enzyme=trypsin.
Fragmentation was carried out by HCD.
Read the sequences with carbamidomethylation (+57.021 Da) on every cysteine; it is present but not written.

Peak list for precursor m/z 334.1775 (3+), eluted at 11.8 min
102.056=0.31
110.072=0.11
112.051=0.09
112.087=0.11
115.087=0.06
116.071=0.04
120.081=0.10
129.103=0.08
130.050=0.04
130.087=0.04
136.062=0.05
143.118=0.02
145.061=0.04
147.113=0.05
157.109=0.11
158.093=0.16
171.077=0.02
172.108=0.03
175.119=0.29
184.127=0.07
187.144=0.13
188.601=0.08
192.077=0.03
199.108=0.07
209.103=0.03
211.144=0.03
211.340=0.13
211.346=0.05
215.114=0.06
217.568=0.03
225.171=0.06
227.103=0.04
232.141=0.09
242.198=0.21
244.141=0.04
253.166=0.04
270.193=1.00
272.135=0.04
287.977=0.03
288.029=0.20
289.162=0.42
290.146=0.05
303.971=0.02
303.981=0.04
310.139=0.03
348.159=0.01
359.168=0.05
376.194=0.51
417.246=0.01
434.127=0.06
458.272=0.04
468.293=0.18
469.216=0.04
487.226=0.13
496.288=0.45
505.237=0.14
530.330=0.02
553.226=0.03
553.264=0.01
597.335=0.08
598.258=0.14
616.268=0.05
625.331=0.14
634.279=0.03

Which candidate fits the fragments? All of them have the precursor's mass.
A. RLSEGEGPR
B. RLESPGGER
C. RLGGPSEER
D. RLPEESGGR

D fits best. Number of matched b and y ions: 2 for A, 2 for B, 2 for C and 11 for D.

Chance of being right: 0.99
Labelled peaks: Imm-E at 102.056; Imm-R-NH3 at 112.087; internal SG at 145.061; y1-H2O at 157.109; y1-NH3 at 158.093; y1 at 175.119; b3(2+) at 184.127; y4(2+) at 188.601; internal PE-CO at 199.108; internal LP at 211.144; y2-NH3 at 215.114; internal PE at 227.103; y2 at 232.141; a2 at 242.198; b2-NH3 at 253.166; b2 at 270.193; y3-NH3 at 272.135; y3 at 289.162; y4-NH3 at 359.168; y4 at 376.194; a4 at 468.293; y5-H2O at 487.226; b4 at 496.288; y5 at 505.237; a5 at 597.335; y6-H2O at 616.268; b5 at 625.331; y6 at 634.279